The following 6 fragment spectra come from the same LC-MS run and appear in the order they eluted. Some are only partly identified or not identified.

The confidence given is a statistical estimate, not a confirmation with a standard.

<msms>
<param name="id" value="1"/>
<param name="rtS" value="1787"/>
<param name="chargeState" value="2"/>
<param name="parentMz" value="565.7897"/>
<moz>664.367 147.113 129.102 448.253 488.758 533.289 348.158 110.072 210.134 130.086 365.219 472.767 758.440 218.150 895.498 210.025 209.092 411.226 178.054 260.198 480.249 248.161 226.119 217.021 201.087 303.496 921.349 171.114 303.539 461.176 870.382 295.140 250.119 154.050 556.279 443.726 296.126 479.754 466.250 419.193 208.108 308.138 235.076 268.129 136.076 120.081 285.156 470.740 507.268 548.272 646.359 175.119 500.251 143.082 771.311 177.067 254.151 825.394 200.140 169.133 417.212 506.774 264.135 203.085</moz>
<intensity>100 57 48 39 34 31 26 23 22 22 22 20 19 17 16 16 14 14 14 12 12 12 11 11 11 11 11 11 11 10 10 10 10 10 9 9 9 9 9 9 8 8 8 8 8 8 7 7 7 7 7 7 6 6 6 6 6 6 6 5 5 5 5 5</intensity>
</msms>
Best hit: SM[Oxidation]HGVENVIK via the M+1 peak (99%)
Bond coverage: 5 of 9 | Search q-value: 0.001
Peak annotations: 110.072 (imm(H)), 129.102 (y_1-18), 130.086 (y_1-17), 147.113 (y_1), 235.076 (b_2), 260.198 (y_2), 308.138 (b_3-64), 448.253 (y_8^2+), 533.289 (precursor-64^2+), 556.279 (precursor-18^2+), 758.440 (y_7), 771.311 (b_7), 870.382 (b_8), 895.498 (y_8)

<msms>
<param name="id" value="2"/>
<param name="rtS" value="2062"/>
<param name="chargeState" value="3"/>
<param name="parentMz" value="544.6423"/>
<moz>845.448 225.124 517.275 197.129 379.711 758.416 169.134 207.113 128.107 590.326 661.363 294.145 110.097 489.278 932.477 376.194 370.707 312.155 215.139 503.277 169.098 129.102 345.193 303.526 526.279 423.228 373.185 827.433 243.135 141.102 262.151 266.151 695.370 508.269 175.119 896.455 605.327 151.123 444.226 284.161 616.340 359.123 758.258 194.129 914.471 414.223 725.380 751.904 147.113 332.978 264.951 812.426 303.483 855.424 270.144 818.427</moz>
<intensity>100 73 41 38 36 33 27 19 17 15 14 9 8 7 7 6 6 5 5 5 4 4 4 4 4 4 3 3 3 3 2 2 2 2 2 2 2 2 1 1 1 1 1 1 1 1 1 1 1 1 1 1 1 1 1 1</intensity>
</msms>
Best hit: KLASVDKANVLETSR via the M+1 peak (60%)
Peak annotations: 175.119 (y_1), 262.151 (y_2), 345.193 (y_3-18), 605.327 (y_5), 616.340 (y_11^2+), 695.370 (y_13^2+), 751.904 (y_14^2+), 818.427 (y_7)

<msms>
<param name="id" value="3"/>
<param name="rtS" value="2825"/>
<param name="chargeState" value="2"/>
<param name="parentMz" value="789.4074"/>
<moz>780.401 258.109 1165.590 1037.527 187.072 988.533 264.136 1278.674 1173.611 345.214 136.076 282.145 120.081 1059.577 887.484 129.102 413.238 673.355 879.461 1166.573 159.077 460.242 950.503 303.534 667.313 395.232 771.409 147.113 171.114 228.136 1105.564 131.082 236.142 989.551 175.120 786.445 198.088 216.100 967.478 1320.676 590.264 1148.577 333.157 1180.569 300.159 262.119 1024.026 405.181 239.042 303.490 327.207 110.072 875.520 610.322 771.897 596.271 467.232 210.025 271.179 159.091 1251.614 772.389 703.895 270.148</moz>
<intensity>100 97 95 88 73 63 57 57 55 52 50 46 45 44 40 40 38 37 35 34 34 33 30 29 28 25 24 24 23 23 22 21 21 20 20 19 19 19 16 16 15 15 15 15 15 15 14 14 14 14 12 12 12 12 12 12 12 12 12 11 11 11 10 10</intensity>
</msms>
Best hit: [Acetyl]-EKIQSAVLAEYER (85%)
Bond coverage: 11 of 12 | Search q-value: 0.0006
Peak annotations: 136.076 (imm(Y)), 175.120 (y_1), 282.145 (b_2-18), 300.159 (b_2), 395.232 (b_3-18), 413.238 (b_3), 467.232 (y_3), 596.271 (y_4), 610.322 (b_5-18), 667.313 (y_5), 703.895 (y_12^2+), 780.401 (y_6), 879.461 (y_7), 950.503 (y_8), 1037.527 (y_9), 1148.577 (y_10-17), 1165.590 (y_10), 1278.674 (y_11)

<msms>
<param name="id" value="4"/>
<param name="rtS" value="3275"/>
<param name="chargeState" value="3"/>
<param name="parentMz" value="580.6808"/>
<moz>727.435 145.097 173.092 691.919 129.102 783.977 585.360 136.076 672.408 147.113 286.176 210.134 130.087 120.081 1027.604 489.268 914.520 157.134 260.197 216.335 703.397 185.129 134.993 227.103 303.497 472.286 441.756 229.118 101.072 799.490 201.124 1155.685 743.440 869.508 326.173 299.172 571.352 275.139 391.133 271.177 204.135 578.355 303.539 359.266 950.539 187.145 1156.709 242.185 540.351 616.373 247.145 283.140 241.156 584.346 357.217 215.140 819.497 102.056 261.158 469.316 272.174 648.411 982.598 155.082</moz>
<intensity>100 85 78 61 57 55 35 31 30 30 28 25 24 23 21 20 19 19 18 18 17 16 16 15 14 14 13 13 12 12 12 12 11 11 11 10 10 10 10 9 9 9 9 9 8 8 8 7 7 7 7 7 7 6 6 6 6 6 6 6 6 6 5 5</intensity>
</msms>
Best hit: TAIAGGIKLDTLPEVIK via the M+1 peak (99%)
Bond coverage: 12 of 16 | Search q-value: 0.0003
Peak annotations: 102.056 (imm(E)), 129.102 (y_1-18), 130.087 (y_1-17), 145.097 (a_2), 147.113 (y_1), 155.082 (b_2-18), 157.134 (internal AI-28), 173.092 (b_2), 185.129 (internal AI), 187.145 (internal TL-28), 201.124 (internal LD-28), 215.140 (internal TL), 227.103 (internal PE), 229.118 (internal LD), 242.185 (y_2-18), 260.197 (y_2), 286.176 (b_3), 299.172 (internal IAGG), 326.173 (internal PEV), 357.217 (b_4), 359.266 (y_3), 578.355 (y_10^2+), 584.346 (b_7), 585.360 (y_5), 691.919 (y_13^2+), 727.435 (y_14^2+), 783.977 (y_15^2+), 799.490 (y_7), 819.497 (y_16^2+), 914.520 (y_8), 1027.604 (y_9), 1155.685 (y_10)

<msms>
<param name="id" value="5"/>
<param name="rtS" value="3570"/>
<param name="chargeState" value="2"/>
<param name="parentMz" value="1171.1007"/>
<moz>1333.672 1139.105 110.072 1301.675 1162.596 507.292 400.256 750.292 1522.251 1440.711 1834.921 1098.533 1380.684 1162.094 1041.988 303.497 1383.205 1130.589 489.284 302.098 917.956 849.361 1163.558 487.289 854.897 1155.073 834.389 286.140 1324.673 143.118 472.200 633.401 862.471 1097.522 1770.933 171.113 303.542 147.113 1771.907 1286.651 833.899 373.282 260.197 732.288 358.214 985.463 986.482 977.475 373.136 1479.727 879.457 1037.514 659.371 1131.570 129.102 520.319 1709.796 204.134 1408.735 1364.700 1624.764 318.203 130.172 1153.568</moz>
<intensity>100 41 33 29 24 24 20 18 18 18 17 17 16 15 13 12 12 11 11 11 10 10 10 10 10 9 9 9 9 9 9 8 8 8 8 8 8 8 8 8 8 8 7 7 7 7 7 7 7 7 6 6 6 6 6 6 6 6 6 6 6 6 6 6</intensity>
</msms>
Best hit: not identified

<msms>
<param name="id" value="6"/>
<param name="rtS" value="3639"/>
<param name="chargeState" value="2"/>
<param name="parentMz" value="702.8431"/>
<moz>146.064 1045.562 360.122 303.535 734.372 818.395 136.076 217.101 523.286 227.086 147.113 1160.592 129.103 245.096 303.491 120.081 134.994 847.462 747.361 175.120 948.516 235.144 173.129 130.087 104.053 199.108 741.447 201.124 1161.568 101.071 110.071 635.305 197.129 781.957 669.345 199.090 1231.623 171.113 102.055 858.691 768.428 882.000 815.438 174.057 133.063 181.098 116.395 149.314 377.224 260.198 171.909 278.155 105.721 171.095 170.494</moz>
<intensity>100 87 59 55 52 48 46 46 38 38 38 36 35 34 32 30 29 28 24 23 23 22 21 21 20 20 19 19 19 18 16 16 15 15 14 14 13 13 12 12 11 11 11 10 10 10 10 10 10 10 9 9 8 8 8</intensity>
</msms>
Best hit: [Delta:H(2)C(2)]-M[Oxidation]ADPTIVEEVMK (90%)
Bond coverage: 10 of 11 | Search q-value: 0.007
Peak annotations: 102.055 (imm(E)), 104.053 (imm(M)), 129.103 (y_1-18), 130.087 (y_1-17), 146.064 (a_1), 147.113 (y_1), 171.113 (internal PT-28), 174.057 (b_1), 181.098 (b_2-64), 199.108 (internal PT), 217.101 (a_2), 227.086 (b_2-18), 245.096 (b_2), 278.155 (y_2), 360.122 (b_3), 377.224 (y_3), 523.286 (y_9^2+), 635.305 (y_5), 669.345 (internal PTIVEE), 734.372 (y_6), 847.462 (y_7), 948.516 (y_8), 1045.562 (y_9), 1160.592 (y_10), 1231.623 (y_11)

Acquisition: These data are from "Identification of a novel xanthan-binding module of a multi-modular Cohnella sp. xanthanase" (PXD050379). In terms of species, the sample is from Cohnella sp. Conditions of this sample: strain: 56 VKM B-36720; genome: JAZDQE000000000; material: culture supernatant (secretome); extract: in-gel tryptic digest. The enzyme used for digestion was trypsin. Fragmentation was carried out by HCD, with Q Exactive HF as the instrument.